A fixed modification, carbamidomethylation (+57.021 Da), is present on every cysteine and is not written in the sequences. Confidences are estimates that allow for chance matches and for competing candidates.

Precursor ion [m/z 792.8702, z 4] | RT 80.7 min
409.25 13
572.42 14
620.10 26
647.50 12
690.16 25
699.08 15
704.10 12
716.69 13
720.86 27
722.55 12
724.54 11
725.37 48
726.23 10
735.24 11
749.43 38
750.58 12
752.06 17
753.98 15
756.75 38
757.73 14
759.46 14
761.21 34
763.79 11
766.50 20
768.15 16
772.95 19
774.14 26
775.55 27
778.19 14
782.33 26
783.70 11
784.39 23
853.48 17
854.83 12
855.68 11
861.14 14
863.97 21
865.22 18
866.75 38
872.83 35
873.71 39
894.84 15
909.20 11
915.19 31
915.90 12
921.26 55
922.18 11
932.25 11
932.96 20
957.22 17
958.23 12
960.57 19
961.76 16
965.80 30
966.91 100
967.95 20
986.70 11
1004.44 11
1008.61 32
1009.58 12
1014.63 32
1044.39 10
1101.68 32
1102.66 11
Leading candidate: TGIHYSDVLDHWVQVPM[Oxidation]VEAAMFEVEK with a sodium ion in place of a proton (+21.982 Da) (unlocalised) (probable)
Protein: 39S ribosomal protein L28, mitochondrial (Tb06.4F7.280, Q586A2) | Position in protein: 106-132
Fragment ions:
b4	409.25
b5	572.42
b11++	620.10
b19+++	749.43
y13++	759.46
y6	782.33
y7	853.48
y22+++	866.75
y15++	872.83
y24+++	966.91
b9	986.70
b26+++	1008.61
b10	1101.68
b10 M+1	1102.66

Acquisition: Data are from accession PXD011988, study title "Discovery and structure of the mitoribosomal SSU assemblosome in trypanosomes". This sample is of Trypanosoma brucei brucei TREU927 origin. Conditions of this sample: strain: TREU927; material: affinity-purified mitoribosomal small subunit assembly intermediate. Proteins were digested with trypsin. The mass spectrometer was LTQ Orbitrap Elite. Fragment m/z values are accurate only to about 0.5.